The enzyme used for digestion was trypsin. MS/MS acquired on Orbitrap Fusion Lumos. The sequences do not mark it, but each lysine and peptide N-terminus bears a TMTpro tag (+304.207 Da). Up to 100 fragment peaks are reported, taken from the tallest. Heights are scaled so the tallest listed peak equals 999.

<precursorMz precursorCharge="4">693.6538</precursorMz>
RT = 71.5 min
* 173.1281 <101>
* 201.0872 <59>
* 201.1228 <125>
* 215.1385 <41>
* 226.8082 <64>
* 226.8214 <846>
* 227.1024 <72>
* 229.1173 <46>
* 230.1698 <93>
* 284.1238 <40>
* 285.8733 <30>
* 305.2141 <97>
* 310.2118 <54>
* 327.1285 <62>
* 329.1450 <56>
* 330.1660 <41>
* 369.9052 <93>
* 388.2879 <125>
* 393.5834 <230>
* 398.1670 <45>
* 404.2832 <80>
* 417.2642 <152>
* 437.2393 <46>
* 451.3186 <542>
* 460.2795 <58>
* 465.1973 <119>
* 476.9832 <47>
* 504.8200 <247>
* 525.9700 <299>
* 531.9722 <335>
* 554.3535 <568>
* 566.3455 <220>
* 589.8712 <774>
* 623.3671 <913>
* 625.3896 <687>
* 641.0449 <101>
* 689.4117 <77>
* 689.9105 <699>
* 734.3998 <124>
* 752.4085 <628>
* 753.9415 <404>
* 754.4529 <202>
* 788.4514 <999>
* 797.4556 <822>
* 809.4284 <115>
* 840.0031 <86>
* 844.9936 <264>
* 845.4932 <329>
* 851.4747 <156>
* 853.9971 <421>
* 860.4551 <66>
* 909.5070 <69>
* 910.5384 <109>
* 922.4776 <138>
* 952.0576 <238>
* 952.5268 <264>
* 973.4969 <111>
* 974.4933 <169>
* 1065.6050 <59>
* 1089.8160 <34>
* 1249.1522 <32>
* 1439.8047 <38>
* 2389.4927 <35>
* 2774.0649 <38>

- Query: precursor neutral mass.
  The expression (m/z − 1.00728) × 4 evaluates to 2770.586 Da.

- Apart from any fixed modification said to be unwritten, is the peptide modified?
  Modifications to report: none.

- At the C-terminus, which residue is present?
  K = lysine.

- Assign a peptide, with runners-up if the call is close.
  1. VGDKVAAEQSLITVEGDK (0.99)

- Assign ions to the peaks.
  173.13 → internal SL-CO
201.09 → internal AE
201.12 → internal SL
215.14 → internal IT
229.12 → internal VE
305.21 → cleaved tag
329.15 → internal AEQ
330.17 → internal TVE
404.28 → b1
451.32 → y1
504.82 → b4++
554.35 → b5++
566.35 → y2
589.87 → b6++
623.37 → y3
625.39 → b7++
689.91 → b8++
734.40 → y4-H2O
752.41 → y4
753.94 → b9++
788.45 → b10-H2O++
797.46 → b10++
844.99 → b11-H2O++
845.49 → b11-H2O++ iso1
851.47 → y5
854.00 → b11++
910.54 → b12++
952.06 → b13-H2O++
952.53 → y6
1065.61 → y7

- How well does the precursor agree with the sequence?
  The error is -1.3 ppm, given a calculated m/z of 693.6547.

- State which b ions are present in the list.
  b1, b4, b5, b6, b7, b8, b9, b10, b11 and b12.